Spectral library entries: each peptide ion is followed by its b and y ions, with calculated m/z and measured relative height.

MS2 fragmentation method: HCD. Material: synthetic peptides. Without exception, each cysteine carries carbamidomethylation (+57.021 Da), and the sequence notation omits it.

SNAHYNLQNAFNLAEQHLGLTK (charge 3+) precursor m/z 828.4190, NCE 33
147.1128	26	y1
202.0822	15	b2
248.1605	29	y2
273.1194	7	b3
400.6879	14	b7 2+
410.1783	41	b4
418.2660	40	y4
464.7172	18	b8 2+
498.7773	9	y9 2+
521.7387	52	b9 2+
531.3501	36	y5
555.3193	7	y10 2+
557.2573	77	b10 2+
573.2416	29	b5
612.3408	5	y11 2+
668.4090	48	y6
685.8750	6	y12 2+
687.2845	51	b6
721.3936	7	y13 2+
744.3549	15	b13 2+
796.4676	18	y7
800.3686	62	b7
925.5101	61	y8
928.4272	61	b8
996.5472	100	y9
1042.4701	28	b9
1062.0063	26	b19 2+
1109.6313	48	y10
1113.5072	70	b10
1223.6743	62	y11
1260.5756	13	b11
1370.7427	32	y12
1374.6185	18	b12
1487.7026	7	b13
1555.8228	9	y14

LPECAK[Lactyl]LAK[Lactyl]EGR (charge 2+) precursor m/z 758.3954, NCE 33
175.1190	47	y1
211.1441	57	b2
232.1404	48	y2
340.1867	22	b3
361.1830	31	y3
473.2718	7	y7 2+
561.2991	44	y4
632.3362	100	y5
745.4203	90	y6
945.5364	58	y7
1016.5735	55	y8

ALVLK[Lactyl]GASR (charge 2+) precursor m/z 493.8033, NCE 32
175.1190	24	y1
185.1284	100	b2
284.1969	39	b3
295.6665	5	y5 2+
333.1881	9	y3
352.2085	19	y6 2+
390.2096	75	y4
397.2809	3	b4
401.7427	8	y7 2+
458.2847	2	y8 2+
590.3256	71	y5
597.3970	2	b5
703.4097	86	y6
725.4556	1	b7
802.4781	77	y7
812.4876	1	b8
915.5622	1	y8